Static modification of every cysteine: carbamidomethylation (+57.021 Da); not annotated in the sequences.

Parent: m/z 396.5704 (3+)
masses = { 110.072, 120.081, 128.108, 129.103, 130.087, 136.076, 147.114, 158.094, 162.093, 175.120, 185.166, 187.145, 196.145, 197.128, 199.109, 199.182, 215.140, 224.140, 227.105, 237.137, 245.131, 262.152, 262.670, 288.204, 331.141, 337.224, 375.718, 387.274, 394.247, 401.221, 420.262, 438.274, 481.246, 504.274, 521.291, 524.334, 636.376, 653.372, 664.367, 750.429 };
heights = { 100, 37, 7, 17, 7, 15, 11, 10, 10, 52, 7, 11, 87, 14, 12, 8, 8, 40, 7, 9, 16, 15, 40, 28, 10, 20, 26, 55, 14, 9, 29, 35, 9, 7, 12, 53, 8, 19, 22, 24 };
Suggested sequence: QLLT[Dehydrated]PEHVLR
Probability correct: 0.80
Neutral mass: 1186.689 Da
Explained peaks: 175.120 is y1, 288.204 is y2, 387.274 is y3, 524.334 is y4, 262.670 is y4++, 653.372 is y5, 750.429 is y6, 375.718 is y6++, 438.274 is b4, 664.367 is b6, 401.221 is b7++, 158.094 is y1-NH3, 224.140 is b2-H2O, 337.224 is b3-H2O, 420.262 is b4-H2O, 636.376 is a6, 197.128 is int(LT[Dehydrated]), 199.109 is int(PE-CO), 227.105 is int(PE), 237.137 is int(HV), 110.072 is imm(H)

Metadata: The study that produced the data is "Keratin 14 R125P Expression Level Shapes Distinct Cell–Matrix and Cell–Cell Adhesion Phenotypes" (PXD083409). The specimen is from Homo sapiens. Digested with trypsin. The measurements were made on Q Exactive HF.